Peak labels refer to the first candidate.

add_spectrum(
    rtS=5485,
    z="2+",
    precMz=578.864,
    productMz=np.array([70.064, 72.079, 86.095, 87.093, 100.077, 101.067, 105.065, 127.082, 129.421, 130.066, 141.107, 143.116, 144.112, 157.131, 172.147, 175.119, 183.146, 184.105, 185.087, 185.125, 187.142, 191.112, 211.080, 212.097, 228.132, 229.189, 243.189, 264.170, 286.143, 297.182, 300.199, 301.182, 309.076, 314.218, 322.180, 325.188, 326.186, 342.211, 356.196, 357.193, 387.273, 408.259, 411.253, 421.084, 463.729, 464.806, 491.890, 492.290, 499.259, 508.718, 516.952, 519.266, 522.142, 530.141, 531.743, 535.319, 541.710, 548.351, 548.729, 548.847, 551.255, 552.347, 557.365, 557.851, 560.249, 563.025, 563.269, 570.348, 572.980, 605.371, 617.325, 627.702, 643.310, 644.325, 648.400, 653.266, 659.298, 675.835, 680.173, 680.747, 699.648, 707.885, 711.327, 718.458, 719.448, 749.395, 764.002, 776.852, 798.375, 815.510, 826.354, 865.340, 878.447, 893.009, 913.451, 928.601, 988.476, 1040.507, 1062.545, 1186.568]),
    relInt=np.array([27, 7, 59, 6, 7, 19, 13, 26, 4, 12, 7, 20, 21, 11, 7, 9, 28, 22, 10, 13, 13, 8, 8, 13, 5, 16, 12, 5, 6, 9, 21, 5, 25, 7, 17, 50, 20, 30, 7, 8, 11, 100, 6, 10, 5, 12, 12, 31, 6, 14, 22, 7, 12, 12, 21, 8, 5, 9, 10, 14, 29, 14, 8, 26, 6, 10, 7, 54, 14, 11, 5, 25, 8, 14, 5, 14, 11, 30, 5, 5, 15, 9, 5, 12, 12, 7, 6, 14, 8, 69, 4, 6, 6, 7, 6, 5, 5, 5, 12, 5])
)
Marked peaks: 70.064 imm P, 86.095 imm L/I, 144.112 a1, 175.119 y1, 314.218 a3, 325.188 b3-NH3, 342.211 b3, 408.259 y7++, 464.806 y8++, 492.290 y4, 535.319 b5-NH3, 552.347 b5, 570.348 prec-NH3++, 605.371 y5, 648.400 b6-NH3, 718.458 y6, 815.510 y7, 928.601 y8
Sequence: K[Carbamyl]GLPILGIFR - 80%; [Carbamyl]-KGLPILGIFR - 10%
Source protein: acetyl-CoA C-acyltransferase (L484_017921, W9RJR4)
Residues: 314-323
Neutral mass: 1155.713 Da

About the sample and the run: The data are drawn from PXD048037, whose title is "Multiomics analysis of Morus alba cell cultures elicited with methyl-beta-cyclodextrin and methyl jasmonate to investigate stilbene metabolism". organism=Morus alba. The digesting enzyme was trypsin. Precursors were fragmented using CID; instrument: 6550 iFunnel Q-TOF LC/MS.